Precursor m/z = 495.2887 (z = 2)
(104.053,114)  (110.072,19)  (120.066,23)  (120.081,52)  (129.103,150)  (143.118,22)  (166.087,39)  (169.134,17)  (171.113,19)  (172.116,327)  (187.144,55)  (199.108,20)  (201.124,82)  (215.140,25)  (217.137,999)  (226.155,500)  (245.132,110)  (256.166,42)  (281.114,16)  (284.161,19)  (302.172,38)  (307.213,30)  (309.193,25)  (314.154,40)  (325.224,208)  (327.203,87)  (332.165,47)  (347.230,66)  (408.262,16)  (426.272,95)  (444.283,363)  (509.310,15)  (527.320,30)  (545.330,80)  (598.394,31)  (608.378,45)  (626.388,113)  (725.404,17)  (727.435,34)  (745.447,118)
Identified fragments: 104.053 immonium M | 120.066 y1 | 171.113 internal TP-CO | 187.144 internal LT-CO | 199.108 internal TP | 201.124 y2-H2O | 215.140 internal LT | 217.137 a2 | 226.155 internal PK | 245.132 b2 | 284.161 internal SLT-H2O | 302.172 internal SLT | 309.193 internal TPK-H2O | 314.154 b3-H2O | 325.224 internal PKV | 327.203 internal TPK | 332.165 b3 | 347.230 y3 | 426.272 y4-H2O | 444.283 y4 | 527.320 y5-H2O | 545.330 y5 | 727.435 y7-H2O | 745.447 y7
Possible peptides:
1) MISLTPKVT - confident
PTMs: none
Formula: C44H80N10O13S
Theoretical neutral mass: 988.5627 Da
Precursor mass error: +0.1 ppm
Explained intensity: 77%
Bond coverage: 6 of 8
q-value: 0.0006
Measured neutral mass: 988.563 Da
Order taken from the database: M1-I2, K7-V8

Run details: Taxon: Caenorhabditis elegans. Sample conditions: strain: syp-4::ha(ie29); gfp::cosa-1(meIs8); genotype: HA-tagged SYP-4, GFP-tagged COSA-1; material: meiotic nuclei from germline; time: young adult (48 hours after L1); medium: peptone-enriched nematode growth medium with E. coli OP50; treatment: bait: anti-HA antibody (SYP-4::HA); extract: anti-HA immunoprecipitation, in-gel digestion. Digest: chymotrypsin.